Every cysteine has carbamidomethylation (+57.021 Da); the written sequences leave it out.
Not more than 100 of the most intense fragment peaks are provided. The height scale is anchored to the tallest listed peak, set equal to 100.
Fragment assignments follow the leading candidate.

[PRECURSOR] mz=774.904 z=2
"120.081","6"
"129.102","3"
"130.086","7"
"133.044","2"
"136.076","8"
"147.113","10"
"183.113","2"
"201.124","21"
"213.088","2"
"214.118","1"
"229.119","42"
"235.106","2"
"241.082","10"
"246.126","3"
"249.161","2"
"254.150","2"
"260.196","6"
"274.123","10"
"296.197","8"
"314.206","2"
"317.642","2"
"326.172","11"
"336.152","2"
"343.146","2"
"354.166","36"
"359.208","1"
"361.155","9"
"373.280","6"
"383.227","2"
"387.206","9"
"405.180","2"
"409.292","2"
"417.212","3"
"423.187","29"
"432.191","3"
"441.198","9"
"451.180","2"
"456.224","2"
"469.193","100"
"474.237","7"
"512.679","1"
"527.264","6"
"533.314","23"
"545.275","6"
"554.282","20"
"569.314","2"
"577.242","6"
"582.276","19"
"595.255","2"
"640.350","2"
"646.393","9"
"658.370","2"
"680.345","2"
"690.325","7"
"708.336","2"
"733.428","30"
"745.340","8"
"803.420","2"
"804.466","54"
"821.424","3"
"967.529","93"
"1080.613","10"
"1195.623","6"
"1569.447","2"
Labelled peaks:
mz,ion
129.102,y1-H2O
130.086,y1-NH3
133.044,immonium C(cam)
136.076,immonium Y
147.113,y1
183.113,SI-H2O internal
201.124,SI internal
213.088,a2
229.119,LD internal
235.106,YA internal
241.082,b2
246.126,IC-CO internal
260.196,y2
274.123,IC internal
326.172,a3
336.152,b3-H2O
343.146,SIC-H2O internal
354.166,b3
361.155,SIC internal
373.280,y3
387.206,ICL internal
432.191,ASIC internal
441.198,a4
451.180,b4-H2O
469.193,b4
474.237,SICL internal
533.314,y4
554.282,a5
582.276,b5
646.393,y5
733.428,y6
745.340,b6
804.466,y7
967.529,y8
1080.613,y9
Best candidate: [Gln->pyro-Glu]-QELDIYASICLIK [near certain]
Modifications: cyclisation to pyroglutamate on the N-terminus | Theoretical neutral mass: 1547.7905 Da | Intensity explained: 84% | Bonds covered: 11 of 12 | Protein: Isocitrate dehydrogenase [NAD] subunit 1, mitochondrial (BJF96_g6384, A0A2J8BZZ0) | Location: 133-145 | Taxon: Verticillium dahliae | Observed mass: 1547.793 Da | Stretches of unproven order: Q1-E2

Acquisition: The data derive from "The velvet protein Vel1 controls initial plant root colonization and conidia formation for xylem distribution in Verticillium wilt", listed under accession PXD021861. The analysed material came from Verticillium dahliae JR2. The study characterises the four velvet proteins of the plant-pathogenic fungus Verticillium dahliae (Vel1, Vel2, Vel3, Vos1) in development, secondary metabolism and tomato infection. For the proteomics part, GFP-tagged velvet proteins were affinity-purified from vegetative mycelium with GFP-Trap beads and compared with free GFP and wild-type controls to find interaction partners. Sample conditions: strain: JR2; material: mycelium; medium: potato dextrose medium; time: 72 h growth; extract: GFP-Trap affinity pull-down. Enzyme used for proteolysis: trypsin. Measurements were performed with Q Exactive HF as the instrument. Multiply charged fragments may be listed at their singly charged m/z, since the data were charge-deconvoluted.